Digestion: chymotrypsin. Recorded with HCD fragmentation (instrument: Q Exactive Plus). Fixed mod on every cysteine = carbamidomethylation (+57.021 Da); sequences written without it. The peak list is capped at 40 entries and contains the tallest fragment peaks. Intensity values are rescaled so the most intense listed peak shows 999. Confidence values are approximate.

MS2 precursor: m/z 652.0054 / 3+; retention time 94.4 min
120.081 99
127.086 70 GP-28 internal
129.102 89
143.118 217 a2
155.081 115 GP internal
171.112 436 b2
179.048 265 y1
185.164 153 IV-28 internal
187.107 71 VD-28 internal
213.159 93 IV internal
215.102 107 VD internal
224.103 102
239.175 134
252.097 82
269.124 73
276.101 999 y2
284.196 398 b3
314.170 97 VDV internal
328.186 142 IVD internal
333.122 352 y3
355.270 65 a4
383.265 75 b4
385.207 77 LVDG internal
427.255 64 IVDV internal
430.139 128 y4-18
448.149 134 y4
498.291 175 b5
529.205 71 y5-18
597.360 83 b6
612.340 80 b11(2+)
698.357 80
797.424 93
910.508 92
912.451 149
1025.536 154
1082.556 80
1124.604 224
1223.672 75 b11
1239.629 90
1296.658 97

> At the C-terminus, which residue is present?
Cysteine (C)

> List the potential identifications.
VAIVDVIDQNRALVDGPC (99%)

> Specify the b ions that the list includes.
b2, b3, b4, b5, b6 and b11.

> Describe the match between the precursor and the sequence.
Taking 652.0069 as the calculated m/z, the error equals -2.3 ppm.

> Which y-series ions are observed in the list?
y1, y2, y3 and y4.